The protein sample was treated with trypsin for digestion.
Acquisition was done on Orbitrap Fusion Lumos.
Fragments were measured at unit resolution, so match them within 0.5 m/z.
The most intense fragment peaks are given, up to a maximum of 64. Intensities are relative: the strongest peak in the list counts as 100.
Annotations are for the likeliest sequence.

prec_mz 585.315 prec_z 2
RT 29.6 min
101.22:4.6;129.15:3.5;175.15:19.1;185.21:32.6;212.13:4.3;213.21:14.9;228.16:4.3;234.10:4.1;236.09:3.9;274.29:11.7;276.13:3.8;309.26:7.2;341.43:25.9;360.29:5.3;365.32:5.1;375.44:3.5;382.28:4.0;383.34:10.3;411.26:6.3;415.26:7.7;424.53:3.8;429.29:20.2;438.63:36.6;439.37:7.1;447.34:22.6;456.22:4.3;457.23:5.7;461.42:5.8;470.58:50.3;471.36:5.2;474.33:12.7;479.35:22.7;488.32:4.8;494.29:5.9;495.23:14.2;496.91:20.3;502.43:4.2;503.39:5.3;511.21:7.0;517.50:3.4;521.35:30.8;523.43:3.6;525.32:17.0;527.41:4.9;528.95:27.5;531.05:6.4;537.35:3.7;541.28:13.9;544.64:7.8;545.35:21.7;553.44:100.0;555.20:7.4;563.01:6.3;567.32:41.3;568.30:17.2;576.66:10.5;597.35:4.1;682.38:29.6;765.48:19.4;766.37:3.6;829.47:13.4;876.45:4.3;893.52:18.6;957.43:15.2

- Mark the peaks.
  175.15,y(1)
185.21,a(2)
213.21,b(2)
341.43,b(3) or y(5) 2+
360.29,y(2)
415.26,y(6) 2+
456.22,y(3)-H2O
457.23,y(3)-NH3
474.33,y(3)
479.35,y(7) 2+
488.32,b(4)
528.95,y(8) 2+
545.35,y(4)
576.66,prec-H2O 2+
597.35,a(5)
682.38,y(5)
829.47,y(6)
957.43,y(7)

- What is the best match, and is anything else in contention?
  IVQM[Oxidation]HANK[Carbamidomethyl]R
Match confidence: good, 90%
Alternative assignments: none close